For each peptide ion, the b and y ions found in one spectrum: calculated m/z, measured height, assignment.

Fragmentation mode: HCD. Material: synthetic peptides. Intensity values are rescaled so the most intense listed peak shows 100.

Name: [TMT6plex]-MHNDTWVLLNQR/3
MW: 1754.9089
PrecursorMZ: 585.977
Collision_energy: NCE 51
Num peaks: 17
175.12 34 y1+
249.64 27 b2++
303.18 9 y2+
306.66 32 b3++
361.21 100 b1+
364.17 40 b4++
414.70 2 b5++
417.22 13 y3+
498.27 55 b2+
515.30 4 y8++
530.30 20 y4+
612.31 11 b3+
643.39 23 y5+
727.34 29 b4+
742.46 12 y6+
828.39 4 b5+
928.54 2 y7+

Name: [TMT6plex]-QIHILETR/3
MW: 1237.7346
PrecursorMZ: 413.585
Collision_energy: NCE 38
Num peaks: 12
175.12 20 y1+
276.17 55 y2+
304.69 26 b3++
358.23 100 b1+
361.23 4 b4++
384.72 3 y6++
405.21 15 y3+
471.31 90 b2+
518.29 56 y4+
608.37 21 b3+
631.38 29 y5+
768.44 3 y6+

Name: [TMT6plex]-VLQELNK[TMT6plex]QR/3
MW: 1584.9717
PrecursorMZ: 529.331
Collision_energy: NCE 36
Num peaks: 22
175.12 82 y1+
303.18 10 y2+
329.24 59 b1+
330.72 8 y3++
387.74 8 y4++
442.32 59 b2+
444.28 100 y5++
508.81 8 y6++
570.38 59 b3+
572.84 23 y7++
629.38 85 y8++
642.41 38 b7++
660.44 3 y3+
699.42 90 b4+
706.44 56 b8++
774.48 10 y4+
812.51 13 b5+
887.56 8 y5+
926.55 8 b6+
1016.60 8 y6+
1144.66 8 y7+
1257.75 8 y8+

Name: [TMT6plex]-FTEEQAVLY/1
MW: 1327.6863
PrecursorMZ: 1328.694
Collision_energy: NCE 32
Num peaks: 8
377.24 11 b1+
478.29 8 b2+
607.33 20 b3+
736.37 34 b4+
864.43 67 b5+
935.47 100 b6+
1034.54 70 b7+
1147.62 24 b8+

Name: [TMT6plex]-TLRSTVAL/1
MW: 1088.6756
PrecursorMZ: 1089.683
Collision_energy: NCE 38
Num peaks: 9
331.22 100 b1+
444.30 78 b2+
600.40 57 b3+
646.39 21 y6+
687.44 13 b4+
759.47 22 y7+
788.48 18 b5+
887.55 22 b6+
958.59 34 b7+

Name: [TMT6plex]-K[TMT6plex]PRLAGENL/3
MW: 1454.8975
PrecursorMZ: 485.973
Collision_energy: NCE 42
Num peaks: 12
132.10 83 y1+
246.14 14 y2+
294.22 85 b1++
342.74 9 b2++
420.79 43 b3++
477.34 7 b4++
512.86 19 b5++
541.37 45 b6++
587.43 36 b1+
605.89 100 b7++
662.91 42 b8++
869.48 13 y8+

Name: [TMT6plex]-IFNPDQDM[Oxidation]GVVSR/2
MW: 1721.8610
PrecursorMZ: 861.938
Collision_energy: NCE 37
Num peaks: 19
175.12 49 y1+
262.15 12 y2+
343.25 100 b1+
361.22 10 y3+
460.29 5 y4+
490.32 61 b2+
517.31 26 y5+
604.37 95 b3+
664.34 12 y6+
701.42 7 b4+
816.45 59 b5+
907.43 9 y8+
944.50 12 b6+
1022.46 1 y9+
1059.53 35 b7+
1119.51 6 y10+
1233.55 2 y11+
1263.59 2 b9+
1380.62 5 y12+

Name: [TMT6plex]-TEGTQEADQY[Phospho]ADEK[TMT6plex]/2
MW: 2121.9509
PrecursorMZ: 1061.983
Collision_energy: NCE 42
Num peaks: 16
331.22 46 b1+
376.28 63 y1+
460.26 52 b2+
505.32 100 y2+
517.28 27 b3+
618.33 29 b4+
620.35 22 y3+
691.38 22 y4+
746.39 31 b5+
875.43 32 b6+
934.41 6 y5+
946.47 14 b7+
1061.49 38 b8+
1177.50 5 y7+
1189.55 10 b9+
1248.53 3 y8+

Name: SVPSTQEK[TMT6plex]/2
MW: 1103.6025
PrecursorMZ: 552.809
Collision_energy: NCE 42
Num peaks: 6
376.28 98 y1+
459.76 41 y6++
505.32 100 y2+
633.38 65 y3+
734.42 62 y4+
821.46 94 y5+

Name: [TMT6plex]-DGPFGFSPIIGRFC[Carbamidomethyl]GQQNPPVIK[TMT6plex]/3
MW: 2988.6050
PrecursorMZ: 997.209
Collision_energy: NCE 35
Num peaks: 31
345.20 56 b1+
376.28 56 y1+
391.77 25 y5++
402.22 19 b2+
489.36 38 y2+
588.43 6 y3+
646.34 12 b4+
685.48 31 y4+
703.36 19 b5+
737.41 6 b12++
782.53 100 y5+
850.43 25 b6+
865.47 12 y13++
896.58 12 y6+
919.47 12 b15++
922.01 6 y14++
937.46 31 b7+
983.50 12 b16++
1027.08 25 y16++
1047.53 19 b17++
1070.60 19 y17++
1104.55 75 b18++
1144.13 6 y18++
1147.60 19 b9+
1153.07 12 b19++
1172.64 19 y19++
1251.13 19 b21++
1260.68 12 b10+
1294.70 12 y21++
1307.68 12 b22++
1323.21 38 y22++

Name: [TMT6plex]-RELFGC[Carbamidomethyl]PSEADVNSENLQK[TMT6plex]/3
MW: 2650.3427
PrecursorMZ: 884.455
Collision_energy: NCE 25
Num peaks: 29
376.28 54 y1+
386.27 4 b1+
496.76 11 b6++
504.33 75 y2+
515.31 4 b2+
588.81 7 b8++
617.42 21 y3+
628.40 7 b3+
653.33 32 b9++
688.85 21 b10++
731.46 50 y4+
746.36 100 b11++
775.47 7 b4+
795.89 39 b12++
830.42 18 y13++
852.91 39 b13++
860.50 21 y5+
896.43 18 b14++
947.54 39 y6+
960.95 14 b15++
992.52 11 b6+
1017.97 14 b16++
1061.58 54 y7+
1074.52 18 b17++
1160.65 36 y8+
1275.67 11 y9+
1305.65 4 b9+
1346.71 7 y10+
1491.71 7 b11+

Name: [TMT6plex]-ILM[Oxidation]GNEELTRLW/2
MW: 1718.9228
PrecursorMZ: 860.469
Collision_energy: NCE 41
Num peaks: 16
205.10 13 y1+
318.18 10 y2+
343.25 100 b1+
456.34 53 b2+
474.28 20 y3+
575.33 10 y4+
603.37 8 b3+
660.40 2 b4+
688.41 28 y5+
774.44 6 b5+
817.46 29 y6+
903.48 6 b6+
946.50 8 y7+
1032.52 11 b7+
1060.54 9 y8+
1117.56 40 y9+

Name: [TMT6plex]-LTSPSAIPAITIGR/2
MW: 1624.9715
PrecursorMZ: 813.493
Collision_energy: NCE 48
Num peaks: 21
175.12 60 y1+
232.14 23 y2+
343.25 100 b1+
345.22 19 y3+
444.30 49 b2+
446.27 15 y4+
531.33 44 b3+
559.36 6 y5+
630.39 3 y6+
715.42 32 b5+
727.45 28 y7+
786.46 53 b6+
840.53 5 y8+
899.54 18 b7+
911.57 4 y9+
996.59 1 b8+
998.60 3 y10+
1067.63 2 b9+
1095.65 13 y11+
1182.68 5 y12+
1283.73 7 y13+